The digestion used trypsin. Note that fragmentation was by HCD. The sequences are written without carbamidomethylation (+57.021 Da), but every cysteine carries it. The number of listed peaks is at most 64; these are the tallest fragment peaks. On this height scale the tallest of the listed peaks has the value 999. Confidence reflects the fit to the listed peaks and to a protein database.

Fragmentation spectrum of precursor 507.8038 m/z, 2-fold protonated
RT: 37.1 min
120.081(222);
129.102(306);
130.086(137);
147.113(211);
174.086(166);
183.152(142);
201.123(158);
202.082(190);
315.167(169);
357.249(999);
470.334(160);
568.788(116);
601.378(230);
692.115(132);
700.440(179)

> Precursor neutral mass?
Take the m/z, subtract 1.00728, multiply what remains by 2, and you get 1013.593 Da.

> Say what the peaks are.
129.10,y1-H2O
130.09,y1-NH3
147.11,y1
174.09,a2
201.12,internal SL
202.08,b2
315.17,b3
357.25,y3
470.33,y4
601.38,y5
700.44,y6

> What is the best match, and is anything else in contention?
  NSLVMIPLK (prob. 99%)